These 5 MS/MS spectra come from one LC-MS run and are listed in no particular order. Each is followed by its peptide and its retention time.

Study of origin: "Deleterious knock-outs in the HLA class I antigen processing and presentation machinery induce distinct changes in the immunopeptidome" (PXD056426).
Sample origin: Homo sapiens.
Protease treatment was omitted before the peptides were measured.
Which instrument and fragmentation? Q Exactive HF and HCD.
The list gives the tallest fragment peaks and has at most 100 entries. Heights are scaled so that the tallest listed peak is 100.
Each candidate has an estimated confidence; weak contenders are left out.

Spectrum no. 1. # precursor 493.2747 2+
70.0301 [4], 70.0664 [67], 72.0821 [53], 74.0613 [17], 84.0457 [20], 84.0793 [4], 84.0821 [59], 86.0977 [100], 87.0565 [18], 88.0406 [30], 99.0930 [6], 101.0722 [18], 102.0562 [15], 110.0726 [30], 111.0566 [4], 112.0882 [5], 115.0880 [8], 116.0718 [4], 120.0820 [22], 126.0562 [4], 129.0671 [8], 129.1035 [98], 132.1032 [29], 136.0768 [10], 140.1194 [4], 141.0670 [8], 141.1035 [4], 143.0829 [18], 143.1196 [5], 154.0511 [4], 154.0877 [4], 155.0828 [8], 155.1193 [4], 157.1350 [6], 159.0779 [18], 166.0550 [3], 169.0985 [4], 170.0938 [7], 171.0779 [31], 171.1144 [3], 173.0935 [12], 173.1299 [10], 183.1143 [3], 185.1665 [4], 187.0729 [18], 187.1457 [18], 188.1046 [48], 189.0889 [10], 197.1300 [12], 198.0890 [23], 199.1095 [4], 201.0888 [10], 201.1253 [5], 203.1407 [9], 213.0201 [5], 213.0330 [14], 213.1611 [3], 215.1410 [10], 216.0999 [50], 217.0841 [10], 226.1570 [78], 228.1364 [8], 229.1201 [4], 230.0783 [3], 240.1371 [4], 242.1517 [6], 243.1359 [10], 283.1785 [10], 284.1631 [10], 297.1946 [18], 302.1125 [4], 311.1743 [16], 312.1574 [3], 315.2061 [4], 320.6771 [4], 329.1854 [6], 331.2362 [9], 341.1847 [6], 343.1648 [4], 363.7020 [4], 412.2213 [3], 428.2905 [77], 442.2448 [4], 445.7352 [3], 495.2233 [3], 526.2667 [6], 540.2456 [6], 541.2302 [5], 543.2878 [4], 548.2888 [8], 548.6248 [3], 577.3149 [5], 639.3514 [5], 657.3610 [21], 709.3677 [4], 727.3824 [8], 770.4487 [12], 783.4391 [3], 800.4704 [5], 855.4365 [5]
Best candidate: NTINDPKAL, probability 99%
Assignments:
| m/z | ion |
|---|---|
| 70.0664 | Imm-P |
| 74.0613 | Imm-T |
| 84.0821 | Imm-K-NH3 |
| 86.0977 | Imm-L/I |
| 87.0565 | a1 |
| 88.0406 | Imm-D |
| 132.1032 | y1 |
| 188.1046 | a2 |
| 198.0890 | b2-H2O |
| 203.1407 | y2 |
| 216.0999 | b2 |
| 297.1946 | internal-PKA |
| 311.1743 | b3-H2O |
| 312.1574 | b3-NH3 |
| 329.1854 | b3 |
| 331.2362 | y3 |
| 341.1847 | internal-DPK |
| 343.1648 | internal-IND |
| 412.2213 | internal-DPKA |
| 428.2905 | y4 |
| 540.2456 | b5-H2O |
| 541.2302 | b5-NH3 |
| 639.3514 | y6-H2O |
| 657.3610 | y6 |
| 770.4487 | y7 |
RT: 45.4 min

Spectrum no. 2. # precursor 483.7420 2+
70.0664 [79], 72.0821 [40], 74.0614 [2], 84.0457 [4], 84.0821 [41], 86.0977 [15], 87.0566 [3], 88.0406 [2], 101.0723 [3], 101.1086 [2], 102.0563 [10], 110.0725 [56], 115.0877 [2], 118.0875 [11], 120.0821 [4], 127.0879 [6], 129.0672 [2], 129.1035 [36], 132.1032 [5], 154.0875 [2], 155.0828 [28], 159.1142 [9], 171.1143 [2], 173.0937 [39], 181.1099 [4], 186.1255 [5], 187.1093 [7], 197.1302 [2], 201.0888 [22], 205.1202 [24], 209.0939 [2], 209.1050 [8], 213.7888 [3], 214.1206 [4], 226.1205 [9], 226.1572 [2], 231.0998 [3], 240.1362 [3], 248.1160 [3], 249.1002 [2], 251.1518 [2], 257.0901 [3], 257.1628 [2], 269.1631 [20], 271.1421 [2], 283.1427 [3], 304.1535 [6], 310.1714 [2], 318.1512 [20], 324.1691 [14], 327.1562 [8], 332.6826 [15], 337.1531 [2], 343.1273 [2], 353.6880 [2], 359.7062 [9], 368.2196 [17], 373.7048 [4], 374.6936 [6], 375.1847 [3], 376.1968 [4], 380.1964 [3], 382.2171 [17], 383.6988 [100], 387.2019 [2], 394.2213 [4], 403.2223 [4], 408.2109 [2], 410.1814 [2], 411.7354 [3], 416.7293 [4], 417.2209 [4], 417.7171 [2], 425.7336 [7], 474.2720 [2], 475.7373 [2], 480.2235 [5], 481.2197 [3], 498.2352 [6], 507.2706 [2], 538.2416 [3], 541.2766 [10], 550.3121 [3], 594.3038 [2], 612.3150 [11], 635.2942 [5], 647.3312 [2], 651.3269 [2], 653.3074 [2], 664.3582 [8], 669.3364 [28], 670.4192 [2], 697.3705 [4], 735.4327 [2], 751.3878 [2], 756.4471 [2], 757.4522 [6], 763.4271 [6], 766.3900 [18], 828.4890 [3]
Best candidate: AEPGAGSQHL, probability 99%
Assignments:
| m/z | ion |
|---|---|
| 70.0664 | Imm-P |
| 84.0457 | Imm-E-H2O |
| 86.0977 | Imm-L/I |
| 101.0723 | Imm-Q |
| 102.0563 | Imm-E |
| 110.0725 | Imm-H |
| 127.0879 | internal-PG-CO |
| 129.0672 | internal-GA |
| 132.1032 | y1 |
| 155.0828 | internal-PG |
| 173.0937 | a2 |
| 201.0888 | b2 |
| 226.1205 | internal-PGA |
| 251.1518 | y2-H2O |
| 269.1631 | y2 |
| 271.1421 | y5(2+) |
| 283.1427 | internal-PGAG |
| 337.1531 | b4-H2O |
| 374.6936 | y8-H2O(2+) |
| 375.1847 | y8-NH3(2+) |
| 380.1964 | y3-NH3 |
| 383.6988 | y8(2+) |
| 410.1814 | internal-GSQH |
| 498.2352 | internal-PGAGSQ |
| 541.2766 | y5 |
| 594.3038 | y6-H2O |
| 612.3150 | y6 |
| 651.3269 | y7-H2O |
| 669.3364 | y7 |
| 766.3900 | y8 |
RT: 30.2 min

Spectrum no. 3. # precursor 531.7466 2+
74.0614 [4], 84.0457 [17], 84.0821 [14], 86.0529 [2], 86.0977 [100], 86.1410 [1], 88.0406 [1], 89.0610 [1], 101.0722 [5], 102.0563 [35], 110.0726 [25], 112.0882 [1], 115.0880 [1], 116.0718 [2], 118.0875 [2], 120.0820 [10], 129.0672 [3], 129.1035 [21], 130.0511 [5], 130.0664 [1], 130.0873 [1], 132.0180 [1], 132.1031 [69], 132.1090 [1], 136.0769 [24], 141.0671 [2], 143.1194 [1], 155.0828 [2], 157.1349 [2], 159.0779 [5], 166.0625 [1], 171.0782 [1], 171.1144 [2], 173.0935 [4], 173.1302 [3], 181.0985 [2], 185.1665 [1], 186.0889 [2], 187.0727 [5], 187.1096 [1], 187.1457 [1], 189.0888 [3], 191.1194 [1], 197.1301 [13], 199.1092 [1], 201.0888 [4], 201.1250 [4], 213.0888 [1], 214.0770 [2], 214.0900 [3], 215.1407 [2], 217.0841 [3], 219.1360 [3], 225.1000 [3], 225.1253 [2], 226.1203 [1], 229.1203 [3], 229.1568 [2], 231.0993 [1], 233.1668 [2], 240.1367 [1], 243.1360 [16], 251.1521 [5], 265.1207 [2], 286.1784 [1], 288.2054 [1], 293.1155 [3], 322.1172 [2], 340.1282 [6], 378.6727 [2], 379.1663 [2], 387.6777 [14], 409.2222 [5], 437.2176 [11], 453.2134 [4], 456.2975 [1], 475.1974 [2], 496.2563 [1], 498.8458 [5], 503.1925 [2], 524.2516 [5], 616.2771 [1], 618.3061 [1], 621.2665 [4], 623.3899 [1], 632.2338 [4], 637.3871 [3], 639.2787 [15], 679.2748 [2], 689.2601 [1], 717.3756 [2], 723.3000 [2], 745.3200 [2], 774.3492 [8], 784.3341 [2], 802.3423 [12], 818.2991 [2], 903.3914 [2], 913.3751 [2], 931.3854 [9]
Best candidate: GEIHSDYEI, probability 99%
Assignments:
| m/z | ion |
|---|---|
| 84.0457 | Imm-E-H2O |
| 86.0977 | Imm-L/I |
| 88.0406 | Imm-D |
| 102.0563 | Imm-E |
| 110.0726 | Imm-H |
| 132.1031 | y1 |
| 136.0769 | Imm-Y |
| 159.0779 | a2 |
| 187.0727 | b2 |
| 225.1000 | internal-HS |
| 243.1360 | y2-H2O |
| 251.1521 | internal-IH |
| 265.1207 | internal-YE-CO |
| 293.1155 | internal-YE |
| 322.1172 | internal-HSD-H2O |
| 340.1282 | internal-HSD |
| 409.2222 | a4 |
| 437.2176 | b4 |
| 453.2134 | internal-IHSD |
| 496.2563 | a5 |
| 503.1925 | internal-HSDY |
| 524.2516 | b5 |
| 621.2665 | b6-H2O |
| 639.2787 | b6 |
| 745.3200 | y6-H2O |
| 774.3492 | a7 |
| 784.3341 | b7-H2O |
| 802.3423 | b7 |
| 903.3914 | a8 |
| 913.3751 | b8-H2O |
| 931.3854 | b8 |
RT: 54.8 min

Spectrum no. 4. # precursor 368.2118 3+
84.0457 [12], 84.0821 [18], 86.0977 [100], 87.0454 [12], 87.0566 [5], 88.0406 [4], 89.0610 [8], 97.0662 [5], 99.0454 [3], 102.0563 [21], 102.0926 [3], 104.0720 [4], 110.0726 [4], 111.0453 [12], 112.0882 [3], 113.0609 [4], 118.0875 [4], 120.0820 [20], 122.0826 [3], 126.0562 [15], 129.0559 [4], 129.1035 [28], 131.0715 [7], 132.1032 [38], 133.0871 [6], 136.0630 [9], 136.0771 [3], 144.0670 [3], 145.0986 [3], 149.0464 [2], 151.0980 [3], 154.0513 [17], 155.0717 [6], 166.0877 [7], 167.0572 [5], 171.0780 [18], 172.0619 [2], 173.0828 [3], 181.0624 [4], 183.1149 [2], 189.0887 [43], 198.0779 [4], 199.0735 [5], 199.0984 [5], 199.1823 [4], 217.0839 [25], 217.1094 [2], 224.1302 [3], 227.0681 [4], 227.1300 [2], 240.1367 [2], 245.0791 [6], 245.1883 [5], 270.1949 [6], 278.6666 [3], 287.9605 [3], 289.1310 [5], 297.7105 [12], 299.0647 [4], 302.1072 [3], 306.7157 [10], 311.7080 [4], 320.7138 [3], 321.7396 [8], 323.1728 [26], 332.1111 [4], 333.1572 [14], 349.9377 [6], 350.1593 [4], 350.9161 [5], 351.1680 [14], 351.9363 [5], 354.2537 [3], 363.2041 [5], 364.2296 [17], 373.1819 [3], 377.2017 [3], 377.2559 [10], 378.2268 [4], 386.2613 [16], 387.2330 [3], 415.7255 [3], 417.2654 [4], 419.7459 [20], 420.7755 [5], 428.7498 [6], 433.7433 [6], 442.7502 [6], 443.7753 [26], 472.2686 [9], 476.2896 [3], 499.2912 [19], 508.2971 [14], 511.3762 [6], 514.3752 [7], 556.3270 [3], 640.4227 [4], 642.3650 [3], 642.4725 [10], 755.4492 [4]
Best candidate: SEDEKRLLL, probability 99%
Assignments:
| m/z | ion |
|---|---|
| 84.0457 | Imm-E-H2O |
| 84.0821 | Imm-K-NH3 |
| 86.0977 | Imm-L/I |
| 88.0406 | Imm-D |
| 102.0563 | Imm-E |
| 112.0882 | Imm-R-NH3 |
| 132.1032 | y1 |
| 189.0887 | a2 |
| 199.0735 | b2-H2O |
| 217.0839 | b2 |
| 245.1883 | y2 |
| 321.7396 | y5(2+) |
| 332.1111 | b3 |
| 373.1819 | b6(2+) |
| 377.2559 | y6-H2O(2+) |
| 386.2613 | y6(2+) |
| 443.7753 | y7(2+) |
| 499.2912 | y8-H2O(2+) |
| 508.2971 | y8(2+) |
| 511.3762 | internal-KRLL |
| 514.3752 | y4 |
| 642.4725 | y5 |
RT: 55.7 min

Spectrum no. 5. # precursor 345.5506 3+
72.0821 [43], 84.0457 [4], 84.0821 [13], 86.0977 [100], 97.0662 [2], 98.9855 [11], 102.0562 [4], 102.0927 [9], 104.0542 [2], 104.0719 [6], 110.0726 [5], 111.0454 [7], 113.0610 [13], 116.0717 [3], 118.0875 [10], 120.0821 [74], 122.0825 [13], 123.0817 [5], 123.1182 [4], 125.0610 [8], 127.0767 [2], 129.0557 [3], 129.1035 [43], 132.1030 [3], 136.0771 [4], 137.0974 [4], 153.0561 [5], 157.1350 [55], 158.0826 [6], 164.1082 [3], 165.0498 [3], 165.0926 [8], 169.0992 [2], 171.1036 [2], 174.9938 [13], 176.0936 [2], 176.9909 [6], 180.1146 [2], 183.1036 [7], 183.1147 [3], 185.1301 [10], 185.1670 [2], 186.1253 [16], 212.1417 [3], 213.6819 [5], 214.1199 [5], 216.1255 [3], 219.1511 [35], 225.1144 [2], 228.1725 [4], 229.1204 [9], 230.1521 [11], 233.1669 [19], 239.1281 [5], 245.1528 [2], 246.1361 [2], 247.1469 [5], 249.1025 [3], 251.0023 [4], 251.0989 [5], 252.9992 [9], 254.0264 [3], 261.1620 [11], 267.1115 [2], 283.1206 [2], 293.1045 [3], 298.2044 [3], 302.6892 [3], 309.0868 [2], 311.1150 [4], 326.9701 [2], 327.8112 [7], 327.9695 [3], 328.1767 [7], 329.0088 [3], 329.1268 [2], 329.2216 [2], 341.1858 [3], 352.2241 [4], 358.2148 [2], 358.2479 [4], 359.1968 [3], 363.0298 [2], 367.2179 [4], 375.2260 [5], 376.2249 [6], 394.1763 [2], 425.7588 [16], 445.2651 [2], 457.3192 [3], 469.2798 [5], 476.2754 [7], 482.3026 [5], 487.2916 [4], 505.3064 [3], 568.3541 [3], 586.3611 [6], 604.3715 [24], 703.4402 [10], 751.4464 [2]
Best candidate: ALFVKTKEV, probability 99%
Assignments:
| m/z | ion |
|---|---|
| 72.0821 | Imm-V |
| 84.0457 | Imm-E-H2O |
| 84.0821 | Imm-K-NH3 |
| 86.0977 | Imm-L/I |
| 102.0562 | Imm-E |
| 118.0875 | y1 |
| 120.0821 | Imm-F |
| 157.1350 | a2 |
| 185.1301 | b2 |
| 212.1417 | internal-KT-H2O |
| 219.1511 | internal-FV-CO |
| 228.1725 | internal-VK |
| 229.1204 | y2-H2O |
| 230.1521 | internal-KT |
| 233.1669 | internal-LF-CO |
| 247.1469 | internal-FV |
| 261.1620 | internal-LF |
| 302.6892 | y5(2+) |
| 329.2216 | internal-VKT |
| 341.1858 | internal-TKE-H2O |
| 352.2241 | y6(2+) |
| 358.2479 | internal-KTK |
| 359.1968 | internal-TKE |
| 375.2260 | y3 |
| 425.7588 | y7(2+) |
| 457.3192 | internal-VKTK |
| 476.2754 | y4 |
| 482.3026 | y8(2+) |
| 487.2916 | internal-KTKE |
| 586.3611 | y5-H2O |
| 604.3715 | y5 |
| 703.4402 | y6 |
RT: 48.5 min